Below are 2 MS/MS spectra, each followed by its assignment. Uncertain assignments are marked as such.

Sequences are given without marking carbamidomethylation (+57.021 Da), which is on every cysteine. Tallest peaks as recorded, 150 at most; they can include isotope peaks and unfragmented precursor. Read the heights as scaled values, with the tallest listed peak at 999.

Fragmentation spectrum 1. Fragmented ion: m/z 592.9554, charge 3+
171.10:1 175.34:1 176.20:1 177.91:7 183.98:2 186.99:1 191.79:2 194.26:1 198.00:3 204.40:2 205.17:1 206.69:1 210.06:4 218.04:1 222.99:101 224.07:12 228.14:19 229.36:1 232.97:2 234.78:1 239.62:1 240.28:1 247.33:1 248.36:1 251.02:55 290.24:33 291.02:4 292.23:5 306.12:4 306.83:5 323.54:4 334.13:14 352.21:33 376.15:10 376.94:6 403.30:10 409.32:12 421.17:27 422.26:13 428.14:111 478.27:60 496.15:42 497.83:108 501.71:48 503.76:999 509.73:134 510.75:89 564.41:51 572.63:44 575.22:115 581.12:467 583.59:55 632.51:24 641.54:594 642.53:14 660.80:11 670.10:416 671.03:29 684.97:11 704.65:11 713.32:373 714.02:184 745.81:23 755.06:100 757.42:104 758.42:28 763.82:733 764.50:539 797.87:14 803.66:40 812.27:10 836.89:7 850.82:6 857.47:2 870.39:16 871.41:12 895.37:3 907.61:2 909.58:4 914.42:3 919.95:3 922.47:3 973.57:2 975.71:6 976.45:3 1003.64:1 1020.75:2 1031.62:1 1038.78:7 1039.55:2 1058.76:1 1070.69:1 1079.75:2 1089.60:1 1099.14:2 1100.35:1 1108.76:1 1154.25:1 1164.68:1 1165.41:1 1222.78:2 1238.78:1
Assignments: 713.32: y12²⁺ | 763.82: y13²⁺ | 509.73: y13³⁺ | 251.02: b2 | 352.21: b3 | 755.06: y13-H2O²⁺ | 503.76: y13-H2O³⁺ | 222.99: a2 or b6³⁺
Sequence: IHTGEKPFKCNTCGK (possible, 55%) or IHTGEKPYECKVCR (unlikely, 30%)

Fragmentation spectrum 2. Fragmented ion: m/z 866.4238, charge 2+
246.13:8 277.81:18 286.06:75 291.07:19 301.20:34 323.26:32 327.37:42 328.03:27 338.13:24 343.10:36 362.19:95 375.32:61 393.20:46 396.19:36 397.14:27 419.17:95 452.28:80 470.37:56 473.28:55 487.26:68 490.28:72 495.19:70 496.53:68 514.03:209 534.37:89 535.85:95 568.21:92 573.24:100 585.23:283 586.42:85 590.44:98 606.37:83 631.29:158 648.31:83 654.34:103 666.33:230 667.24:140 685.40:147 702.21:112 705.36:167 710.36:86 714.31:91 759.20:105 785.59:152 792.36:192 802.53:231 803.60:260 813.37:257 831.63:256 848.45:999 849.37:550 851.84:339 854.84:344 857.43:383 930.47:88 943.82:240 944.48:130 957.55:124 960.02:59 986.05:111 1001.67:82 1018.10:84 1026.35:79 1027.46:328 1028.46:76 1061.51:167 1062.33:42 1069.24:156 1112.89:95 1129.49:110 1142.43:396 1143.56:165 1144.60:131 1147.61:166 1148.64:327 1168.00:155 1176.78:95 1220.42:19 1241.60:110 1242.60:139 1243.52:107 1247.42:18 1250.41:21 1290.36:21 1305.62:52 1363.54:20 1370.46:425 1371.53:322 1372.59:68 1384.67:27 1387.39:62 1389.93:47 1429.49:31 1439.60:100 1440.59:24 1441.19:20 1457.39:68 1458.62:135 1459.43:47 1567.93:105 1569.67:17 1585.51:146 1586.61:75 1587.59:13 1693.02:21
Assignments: 362.19: y3 | 590.44: y5 | 705.36: y6 | 1147.61: y10 | 470.37: b4 | 585.23: b5 | 1027.46: b9 | 1142.43: b10 | 1241.60: b11 | 1370.46: b12 | 473.28: y4-H2O | 573.24: y5-NH3 | 1129.49: y10-H2O | 452.28: b4-H2O | 568.21: b5-NH3 | 1439.60: b13-H2O | 286.06: a3 | 654.34: a6 | 857.43: parent-H2O²⁺ | 586.42: b5 13C | 1028.46: b9 13C | 1143.56: b10 13C | 1371.53: b12 13C
Sequence: ALERDPTEDDVESKK (confident, 99%)
Cleavages seen: 6 of 14
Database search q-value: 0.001

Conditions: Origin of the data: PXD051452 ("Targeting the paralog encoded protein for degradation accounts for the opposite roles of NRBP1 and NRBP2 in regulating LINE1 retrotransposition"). The specimen is from Homo sapiens. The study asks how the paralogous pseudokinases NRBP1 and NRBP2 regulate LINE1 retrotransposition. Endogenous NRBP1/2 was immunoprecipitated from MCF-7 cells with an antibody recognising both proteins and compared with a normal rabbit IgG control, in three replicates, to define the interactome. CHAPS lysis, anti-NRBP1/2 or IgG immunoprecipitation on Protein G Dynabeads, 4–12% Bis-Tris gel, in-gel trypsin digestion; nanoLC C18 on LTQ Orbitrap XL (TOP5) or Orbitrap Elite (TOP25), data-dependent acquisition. The protease here was trypsin. Fragment m/z values are accurate only to about 0.5.